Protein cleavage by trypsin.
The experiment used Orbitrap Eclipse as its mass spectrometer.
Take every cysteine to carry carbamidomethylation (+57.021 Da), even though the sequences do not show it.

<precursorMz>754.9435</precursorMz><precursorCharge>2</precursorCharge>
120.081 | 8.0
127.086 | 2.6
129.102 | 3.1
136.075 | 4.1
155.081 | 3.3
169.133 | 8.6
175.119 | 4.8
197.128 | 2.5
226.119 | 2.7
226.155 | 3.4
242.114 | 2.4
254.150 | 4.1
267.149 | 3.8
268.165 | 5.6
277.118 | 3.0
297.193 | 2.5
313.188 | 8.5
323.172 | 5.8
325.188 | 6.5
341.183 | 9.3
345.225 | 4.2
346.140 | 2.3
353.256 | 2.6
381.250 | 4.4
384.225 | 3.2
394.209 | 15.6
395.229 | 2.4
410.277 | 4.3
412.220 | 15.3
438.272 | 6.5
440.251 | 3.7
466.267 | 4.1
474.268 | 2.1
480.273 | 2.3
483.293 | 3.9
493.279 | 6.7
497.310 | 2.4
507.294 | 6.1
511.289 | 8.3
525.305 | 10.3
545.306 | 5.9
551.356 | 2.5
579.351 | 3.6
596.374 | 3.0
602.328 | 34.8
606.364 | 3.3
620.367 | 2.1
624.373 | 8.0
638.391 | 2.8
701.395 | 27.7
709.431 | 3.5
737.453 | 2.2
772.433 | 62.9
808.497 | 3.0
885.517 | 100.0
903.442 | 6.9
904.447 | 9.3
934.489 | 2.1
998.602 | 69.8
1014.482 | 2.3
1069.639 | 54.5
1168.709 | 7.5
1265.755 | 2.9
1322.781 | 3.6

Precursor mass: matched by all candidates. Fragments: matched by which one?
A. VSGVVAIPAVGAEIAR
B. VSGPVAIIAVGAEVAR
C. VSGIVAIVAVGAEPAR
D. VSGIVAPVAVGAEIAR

Choose B, VSGPVAIIAVGAEVAR.

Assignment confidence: near certain, 99%
Assigned peaks: 175.119 -> y_1, 345.225 -> y_3, 474.268 -> y_4, 545.306 -> y_5, 602.328 -> y_6, 701.395 -> y_7, 772.433 -> y_8, 885.517 -> y_9, 998.602 -> y_10, 1069.639 -> y_11, 1168.709 -> y_12, 1265.755 -> y_13, 1322.781 -> y_14, 341.183 -> b_4, 440.251 -> b_5, 511.289 -> b_6, 624.373 -> b_7, 737.453 -> b_8, 808.497 -> b_9, 226.119 -> b_3-H2O, 323.172 -> b_4-H2O, 493.279 -> b_6-H2O, 606.364 -> b_7-H2O, 313.188 -> a_4, 483.293 -> a_6, 596.374 -> a_7, 127.086 -> int(GP-CO), 155.081 -> int(GP), 169.133 -> int(PV-CO), 197.128 -> int(PV), 242.114 -> int(SGP), 254.150 -> int(GPV), 268.165 -> int(PVA), 325.188 -> int(GPVA), 381.250 -> int(PVAI)